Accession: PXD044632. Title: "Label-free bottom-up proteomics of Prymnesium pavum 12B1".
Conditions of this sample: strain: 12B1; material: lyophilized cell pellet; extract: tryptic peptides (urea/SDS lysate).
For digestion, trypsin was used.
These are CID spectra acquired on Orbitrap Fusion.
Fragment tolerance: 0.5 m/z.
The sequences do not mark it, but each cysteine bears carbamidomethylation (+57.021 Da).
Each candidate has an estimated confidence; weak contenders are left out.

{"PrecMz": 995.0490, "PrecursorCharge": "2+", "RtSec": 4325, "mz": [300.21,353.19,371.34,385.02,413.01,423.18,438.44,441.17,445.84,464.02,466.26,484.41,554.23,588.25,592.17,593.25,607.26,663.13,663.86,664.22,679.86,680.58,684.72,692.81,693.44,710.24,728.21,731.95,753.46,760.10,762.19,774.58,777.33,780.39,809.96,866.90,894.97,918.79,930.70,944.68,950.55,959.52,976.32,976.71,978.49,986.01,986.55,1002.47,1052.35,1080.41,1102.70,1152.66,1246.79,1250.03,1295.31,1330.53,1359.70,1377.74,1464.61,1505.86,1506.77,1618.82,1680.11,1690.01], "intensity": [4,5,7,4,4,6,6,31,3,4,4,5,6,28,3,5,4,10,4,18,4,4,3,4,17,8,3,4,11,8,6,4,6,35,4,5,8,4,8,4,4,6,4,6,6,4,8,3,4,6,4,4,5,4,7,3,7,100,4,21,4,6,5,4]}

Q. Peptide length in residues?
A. Residue count: 18.

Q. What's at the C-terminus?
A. K, that is, lysine.

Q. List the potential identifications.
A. {"TVVAIKPQENTQLSGLYK": "confident"}

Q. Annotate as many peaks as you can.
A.
* 1377.74 = y12
* 1505.86 = y13
* 753.46 = y13²⁺
* 894.97 = y16²⁺
* 371.34 = b4
* 1359.70 = y12-H2O
* 1080.41 = b10
* 423.18 = y3
* 1618.82 = y14
* 1680.11 = b16
* 353.19 = b4-H2O
* 484.41 = b5
* 300.21 = b3
* 986.01 = parent-H2O²⁺
* 1506.77 = y13 13C
* 944.68 = y17²⁺
* 1152.66 = y10
* 466.26 = b5-H2O
* 809.96 = y14²⁺
* 1690.01 = y15